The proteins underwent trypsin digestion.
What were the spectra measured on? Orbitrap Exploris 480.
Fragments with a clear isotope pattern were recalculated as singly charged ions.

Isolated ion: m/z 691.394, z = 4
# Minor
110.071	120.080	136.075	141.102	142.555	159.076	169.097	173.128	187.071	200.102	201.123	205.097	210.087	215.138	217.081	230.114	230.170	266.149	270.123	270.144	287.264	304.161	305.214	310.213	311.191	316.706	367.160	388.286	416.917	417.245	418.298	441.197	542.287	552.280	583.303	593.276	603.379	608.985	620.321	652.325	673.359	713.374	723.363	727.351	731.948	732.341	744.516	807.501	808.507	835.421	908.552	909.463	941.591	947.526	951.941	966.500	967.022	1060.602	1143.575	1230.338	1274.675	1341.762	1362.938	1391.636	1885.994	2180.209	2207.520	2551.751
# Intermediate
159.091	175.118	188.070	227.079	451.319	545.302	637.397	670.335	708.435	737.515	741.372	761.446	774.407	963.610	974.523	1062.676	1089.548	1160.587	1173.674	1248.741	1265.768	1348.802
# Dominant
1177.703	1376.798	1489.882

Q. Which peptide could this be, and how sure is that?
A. [+304.2071]-K[+304.2071]PEVDAQLIADSITQQLER [99%]

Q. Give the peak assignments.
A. 175.118 (y1+) | 304.161 (y2+) | 417.245 (y3+) | 545.302 (y4+) | 673.359 (y5+) | 774.407 (y6+) | 974.523 (y8+) | 1089.548 (y9+) | 1160.587 (y10+) | 737.515 (b1+) | 963.610 (b3+) | 1062.676 (b4+) | 1177.703 (b5+) | 1248.741 (b6+) | 1376.798 (b7+) | 1489.882 (b8+) | 1348.802 (a7+) | 159.076 (internal-DA-CO) | 173.128 (internal-SI-CO) | 187.071 (internal-DA) | 200.102 (internal-AQ) | 201.123 (internal-SI) | 215.138 (internal-IT) | 230.114 (internal-TQ) | 441.197 (internal-PEVD) | 305.214 (tag ion)

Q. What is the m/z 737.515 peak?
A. m/z 737.515 is labelled b1+, which refers to the first residue (K), charge 1+.

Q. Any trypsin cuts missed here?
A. Zero.

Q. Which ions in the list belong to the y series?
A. y1, y2, y3, y4, y5, y6, y8, y9 and y10.

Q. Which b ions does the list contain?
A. b1, b3, b4, b5, b6, b7 and b8.